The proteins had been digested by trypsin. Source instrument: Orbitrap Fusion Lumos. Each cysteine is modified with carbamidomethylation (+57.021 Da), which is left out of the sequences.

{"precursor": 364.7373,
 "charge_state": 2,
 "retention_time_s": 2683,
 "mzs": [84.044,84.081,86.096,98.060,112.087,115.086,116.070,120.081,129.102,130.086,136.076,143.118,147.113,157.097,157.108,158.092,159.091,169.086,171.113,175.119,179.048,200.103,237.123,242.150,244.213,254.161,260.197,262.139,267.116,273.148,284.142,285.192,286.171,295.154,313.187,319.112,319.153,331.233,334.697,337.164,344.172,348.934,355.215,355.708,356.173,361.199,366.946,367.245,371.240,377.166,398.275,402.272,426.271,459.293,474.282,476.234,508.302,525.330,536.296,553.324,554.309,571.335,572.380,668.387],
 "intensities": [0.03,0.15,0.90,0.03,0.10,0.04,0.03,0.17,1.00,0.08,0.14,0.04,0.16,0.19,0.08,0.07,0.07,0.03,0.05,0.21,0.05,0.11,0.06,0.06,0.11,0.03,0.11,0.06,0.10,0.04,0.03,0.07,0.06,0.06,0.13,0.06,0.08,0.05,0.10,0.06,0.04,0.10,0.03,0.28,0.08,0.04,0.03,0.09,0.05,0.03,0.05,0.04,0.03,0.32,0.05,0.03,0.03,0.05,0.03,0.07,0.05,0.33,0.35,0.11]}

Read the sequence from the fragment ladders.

Converting the precursor at m/z 364.7373 (2+) to neutral mass gives 727.460 Da.

y series read C-terminus first; origin at water plus a proton (19.018):
y1 147.113: +128.095 = K
y2 260.197: +113.084 = L/I
y3 331.233: +71.036 = A
y4 402.272: +71.039 = A
y5 459.293: +57.021 = G
y6 572.380: +113.087 = L/I
From the last y ion to the whole peptide (MH+): 156.09 = tentatively R, or G + V, order unknown

These steps get as far as {156.09}LGAALK, leaving the gaps open. Each L may be isoleucine.

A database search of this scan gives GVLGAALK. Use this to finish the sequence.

- GV: calculated 156.090, observed 156.09
The peptide's calculated mass is 727.459 Da.

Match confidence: firm, 99%
Fragment assignments:
  129.102 a(2)+
  86.096 L/I immonium
  572.380 y(6)+
  459.293 y(5)+
  157.097 b(2)+
  147.113 y(1)+
  84.081 K-NH3 immonium
  313.187 internal LGAA
  260.197 y(2)+
  200.103 internal GAA
  130.086 y(1)-NH3+
  242.150 internal LGA
  331.233 y(3)+
  171.113 internal LG
  402.272 y(4)+
  143.118 internal LG-CO